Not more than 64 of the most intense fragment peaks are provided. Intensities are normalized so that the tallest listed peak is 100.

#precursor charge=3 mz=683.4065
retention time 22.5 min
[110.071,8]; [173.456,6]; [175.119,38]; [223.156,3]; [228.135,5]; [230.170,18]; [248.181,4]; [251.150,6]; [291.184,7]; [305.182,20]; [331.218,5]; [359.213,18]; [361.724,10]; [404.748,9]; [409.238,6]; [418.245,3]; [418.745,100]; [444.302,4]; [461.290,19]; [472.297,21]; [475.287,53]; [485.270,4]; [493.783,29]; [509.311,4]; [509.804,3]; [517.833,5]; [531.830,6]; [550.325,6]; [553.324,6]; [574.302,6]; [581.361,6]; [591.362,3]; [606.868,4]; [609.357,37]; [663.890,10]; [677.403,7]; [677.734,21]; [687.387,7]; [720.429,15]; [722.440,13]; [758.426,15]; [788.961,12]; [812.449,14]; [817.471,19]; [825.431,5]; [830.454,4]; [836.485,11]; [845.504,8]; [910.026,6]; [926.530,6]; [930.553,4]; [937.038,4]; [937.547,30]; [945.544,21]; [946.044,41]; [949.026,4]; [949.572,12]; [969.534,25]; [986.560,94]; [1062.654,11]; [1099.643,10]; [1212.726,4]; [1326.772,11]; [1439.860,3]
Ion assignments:
175.119  y1 +R
986.560  y6
493.783  y6²⁺
1099.643  y7 +I
550.325  y7²⁺
1212.726  y8 +L
606.868  y8²⁺
1326.772  y9 +N
663.890  y9²⁺
1439.860  y10 +I
720.429  y10²⁺
788.961  y11²⁺ +H
845.504  y12²⁺ +L
359.213  b1 +(tmt)-E
472.297  b2 +L
609.357  b3 +H
305.182  b3²⁺
722.440  b4 +I
361.724  b4²⁺
836.485  b5 +N
418.745  b5²⁺
949.572  b6 +L
475.287  b6²⁺
1062.654  b7 +I
531.830  b7²⁺
937.547  b12²⁺
969.534  y6-NH3
485.270  y6-NH3²⁺
331.218  a1
444.302  a2
581.361  a3
677.403  precursor-H2O³⁺
677.734  precursor-NH3³⁺
223.156  int. LH-CO
228.135  int. IN
251.150  int. LH
812.449  int. PNK(tmt)QD
110.071  immonium H
230.170  whole tag
Putative peptide: (tmt)-ELHINLIPNK(tmt)QDR (very strong)
Elemental formula: C85[13C]8H156N24[15N]2O25
Theoretical neutral mass: 2047.1944 Da
Observed mass: 2047.198 Da
Likely also present: (tmt)-AASDIAMTELPPTHPIR, charge 3, m/z 683.71; its peaks: b4 574.302, b5 687.387, b6 758.426, y7 817.471, y8 930.553

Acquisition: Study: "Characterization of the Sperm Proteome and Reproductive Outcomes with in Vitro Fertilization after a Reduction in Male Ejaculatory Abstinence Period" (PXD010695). The sample originates from Homo sapiens. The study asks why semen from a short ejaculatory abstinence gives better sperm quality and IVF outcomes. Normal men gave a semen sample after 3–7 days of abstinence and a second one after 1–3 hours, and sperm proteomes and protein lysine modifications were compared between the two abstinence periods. The sample: material: sperm from semen; clinical group: normal. The proteins underwent trypsin digestion. Instrument and fragmentation method: Orbitrap Fusion, HCD.